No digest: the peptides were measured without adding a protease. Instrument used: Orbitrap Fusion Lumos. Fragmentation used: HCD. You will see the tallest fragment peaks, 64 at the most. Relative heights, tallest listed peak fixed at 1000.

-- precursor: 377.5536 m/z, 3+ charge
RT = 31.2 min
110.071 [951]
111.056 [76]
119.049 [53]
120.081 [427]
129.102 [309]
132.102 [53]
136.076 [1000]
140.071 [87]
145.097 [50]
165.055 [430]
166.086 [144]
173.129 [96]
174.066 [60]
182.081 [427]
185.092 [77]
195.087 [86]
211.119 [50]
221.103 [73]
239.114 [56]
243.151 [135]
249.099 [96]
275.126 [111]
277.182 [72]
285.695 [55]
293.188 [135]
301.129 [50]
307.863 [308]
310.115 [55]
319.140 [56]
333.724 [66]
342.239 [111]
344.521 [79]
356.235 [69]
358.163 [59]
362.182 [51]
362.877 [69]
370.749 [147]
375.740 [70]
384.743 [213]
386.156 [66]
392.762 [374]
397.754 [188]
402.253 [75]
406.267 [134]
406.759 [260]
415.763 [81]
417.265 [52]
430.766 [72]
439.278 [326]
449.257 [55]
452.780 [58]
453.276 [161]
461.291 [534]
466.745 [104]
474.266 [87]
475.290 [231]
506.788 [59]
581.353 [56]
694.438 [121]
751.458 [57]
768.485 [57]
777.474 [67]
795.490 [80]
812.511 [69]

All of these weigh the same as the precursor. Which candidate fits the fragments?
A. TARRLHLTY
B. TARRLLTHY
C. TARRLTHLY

Answer B: TARRLLTHY. In terms of matched b and y ions, the counts are 3 for A, 7 for B and 3 for C.

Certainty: 99%
Labelled peaks: 182.081 [y1+]; 319.140 [y2+]; 243.151 [b4++]; 356.235 [b6++]; 812.511 [b7+]; 406.759 [b7++]; 475.290 [b8++]; 301.129 [y2-H2O+]; 506.788 [y8-NH3++]; 581.353 [b5-NH3+]; 694.438 [b6-NH3+]; 795.490 [b7-NH3+]; 397.754 [b7-H2O++]; 145.097 [a2+]; 110.071 [immonium H]; 136.076 [immonium Y]